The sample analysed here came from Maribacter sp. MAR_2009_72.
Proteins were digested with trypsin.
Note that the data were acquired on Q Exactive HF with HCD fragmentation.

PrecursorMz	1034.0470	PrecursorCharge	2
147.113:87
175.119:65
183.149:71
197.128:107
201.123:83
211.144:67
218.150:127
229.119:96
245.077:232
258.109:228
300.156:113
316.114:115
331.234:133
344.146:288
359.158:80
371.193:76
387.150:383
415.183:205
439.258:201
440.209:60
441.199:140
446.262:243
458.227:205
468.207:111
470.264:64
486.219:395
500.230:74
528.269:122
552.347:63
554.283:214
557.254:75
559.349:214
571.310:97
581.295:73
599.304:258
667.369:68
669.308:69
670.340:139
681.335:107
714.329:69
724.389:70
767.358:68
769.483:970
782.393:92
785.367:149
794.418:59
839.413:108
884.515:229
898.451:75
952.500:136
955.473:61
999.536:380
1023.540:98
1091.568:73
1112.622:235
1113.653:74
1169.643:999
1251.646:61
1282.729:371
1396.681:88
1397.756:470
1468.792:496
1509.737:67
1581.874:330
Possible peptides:
- AADEVLADLGIDDPILDIAK (prob. 0.99)
PTMs: none; Molecular formula: C91H151N21O33; Theoretical neutral mass: 2066.0783 Da; Matched intensity: 81%; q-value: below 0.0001; Order not fixed by the main ion series: A1-D3, P14-I15
Annotation: 1169.643 y(11); 769.483 y(7); 1468.792 y(14); 1397.756 y(13); 486.219 b(5); 387.150 b(4); 999.536 y(9); 1282.729 y(12); 1581.874 y(15); 344.146 int DEV; 599.304 b(6); 446.262 y(4); 1112.622 y(10); 245.077 int DE; 884.515 y(8); 258.109 b(3); 559.349 y(5); 415.183 int ADEV; 458.227 a(5); 439.258 int DPIL; 785.367 b(8); 441.199 int IDDP; 670.340 b(7); 331.234 y(3); 218.150 y(2); 316.114 int ADE; 300.156 int LAD; 468.207 b(5)-H2O; 571.310 a(6); 229.119 int EV; 147.113 y(1); 201.123 y(2)-NH3; 359.158 a(4); 898.451 b(9); 581.295 b(6)-H2O; 183.149 int PI-CO; 767.358 b(8)-H2O; 211.144 int PI; 955.473 b(10)